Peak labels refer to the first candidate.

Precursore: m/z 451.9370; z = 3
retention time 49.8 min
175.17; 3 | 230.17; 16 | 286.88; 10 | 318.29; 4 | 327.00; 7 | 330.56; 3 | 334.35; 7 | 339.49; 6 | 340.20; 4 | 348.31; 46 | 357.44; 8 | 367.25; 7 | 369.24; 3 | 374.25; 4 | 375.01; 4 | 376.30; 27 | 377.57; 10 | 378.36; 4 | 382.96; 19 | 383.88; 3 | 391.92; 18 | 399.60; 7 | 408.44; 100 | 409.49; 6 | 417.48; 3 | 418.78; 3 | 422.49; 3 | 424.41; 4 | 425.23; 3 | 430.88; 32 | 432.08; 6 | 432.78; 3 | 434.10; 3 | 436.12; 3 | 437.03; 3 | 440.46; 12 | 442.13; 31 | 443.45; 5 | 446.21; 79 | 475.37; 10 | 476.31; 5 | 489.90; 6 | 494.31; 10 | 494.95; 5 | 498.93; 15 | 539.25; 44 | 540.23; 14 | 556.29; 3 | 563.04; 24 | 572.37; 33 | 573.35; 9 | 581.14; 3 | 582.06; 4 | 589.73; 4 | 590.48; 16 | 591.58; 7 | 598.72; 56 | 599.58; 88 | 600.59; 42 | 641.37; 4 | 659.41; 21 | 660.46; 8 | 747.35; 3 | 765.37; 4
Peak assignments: 376.30 (y1 +K(+229.16)); 475.37 (y2 +V); 572.37 (y3 +P); 286.88 (y3(2+)); 659.41 (y4 +S); 408.44 (y5(2+) +R); 494.31 (y7(2+) +GD); 367.25 (b1 +(+229.16)-H); 539.25 (b3 +GD); 348.31 (b4(2+) +R); 391.92 (b5(2+) +S); 440.46 (b6(2+) +P); 446.21 (parent-18(3+)); 540.23 (b3 13C); 573.35 (y3 13C); 660.46 (y4 13C)
Interpretation: (+229.16)-HGDRSPVK(+229.16)
Match confidence: 99%
Also possible: nothing close
Mods: a TMT 6/10/11-plex tag on the N-terminus and a TMT 6/10/11-plex tag on K8
Molecular formula: C53[13C]8H102N16[15N]2O16
Mass error: -2.8 ppm
Backbone bonds with an ion: 6 of 7
Protein's organism: Rattus norvegicus
Measured neutral mass: 1352.789 Da
Residues whose order the peaks leave open: G2-D3

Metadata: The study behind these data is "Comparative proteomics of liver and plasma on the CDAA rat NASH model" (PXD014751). Sample source (organism): Rattus norvegicus. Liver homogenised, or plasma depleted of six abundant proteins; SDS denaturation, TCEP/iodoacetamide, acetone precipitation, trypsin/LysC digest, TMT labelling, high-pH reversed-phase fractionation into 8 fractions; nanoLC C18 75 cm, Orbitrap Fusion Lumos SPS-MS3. The sample: strain: Han Wistar (RjHan:WI); time: 12 weeks on diet; diet: CDAA and CSAA animals mixed in one TMT plex. Protein cleavage by trypsin. MS/MS on Orbitrap Fusion Lumos, fragmentation by CID. Expect fragment mass errors of up to 0.5 m/z.